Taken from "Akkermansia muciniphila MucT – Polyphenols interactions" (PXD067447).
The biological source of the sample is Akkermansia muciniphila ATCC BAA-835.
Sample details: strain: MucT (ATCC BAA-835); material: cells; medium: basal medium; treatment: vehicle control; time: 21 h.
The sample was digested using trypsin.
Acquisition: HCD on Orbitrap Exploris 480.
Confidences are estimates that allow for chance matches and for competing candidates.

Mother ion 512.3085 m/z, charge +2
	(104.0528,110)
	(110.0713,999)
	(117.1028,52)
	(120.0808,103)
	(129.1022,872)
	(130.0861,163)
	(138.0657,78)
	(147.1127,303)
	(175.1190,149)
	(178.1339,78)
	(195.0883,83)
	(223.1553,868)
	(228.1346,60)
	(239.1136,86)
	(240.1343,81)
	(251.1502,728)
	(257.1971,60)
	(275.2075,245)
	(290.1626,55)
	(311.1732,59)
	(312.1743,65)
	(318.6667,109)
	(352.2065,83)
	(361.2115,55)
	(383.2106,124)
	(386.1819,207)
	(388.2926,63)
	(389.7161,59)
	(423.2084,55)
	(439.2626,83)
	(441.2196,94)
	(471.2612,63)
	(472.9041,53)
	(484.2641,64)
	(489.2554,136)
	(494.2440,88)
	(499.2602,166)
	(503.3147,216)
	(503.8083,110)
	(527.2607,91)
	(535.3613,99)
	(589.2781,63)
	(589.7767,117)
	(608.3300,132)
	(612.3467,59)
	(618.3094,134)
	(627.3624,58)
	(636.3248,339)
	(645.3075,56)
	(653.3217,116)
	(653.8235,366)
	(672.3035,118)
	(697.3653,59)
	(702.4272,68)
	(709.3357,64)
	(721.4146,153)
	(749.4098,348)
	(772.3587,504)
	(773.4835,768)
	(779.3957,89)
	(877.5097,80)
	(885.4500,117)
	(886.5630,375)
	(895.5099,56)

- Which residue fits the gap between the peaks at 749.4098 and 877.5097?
  The match is lysine (K): gap 128.0999, residue mass 128.0950.

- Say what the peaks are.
  147.1127 [y1+] | 275.2075 [y2+] | 388.2926 [y3+] | 535.3613 [y4+] | 251.1502 [b2+] | 489.2554 [b4+] | 636.3248 [b5+] | 318.6667 [b5++] | 749.4098 [b6+] | 877.5097 [b7+] | 129.1022 [y1-H2O+] | 130.0861 [y1-NH3+] | 257.1971 [y2-H2O+] | 618.3094 [b5-H2O+] | 223.1553 [a2+] | 608.3300 [a5+] | 721.4146 [a6+] | 239.1136 [internal-TH] | 386.1819 [internal-THF] | 110.0713 [imm. H] | 120.0808 [imm. F]

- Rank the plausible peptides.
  {"HLTHFIKK": "99%"}

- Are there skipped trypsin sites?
  1 missed, following K7.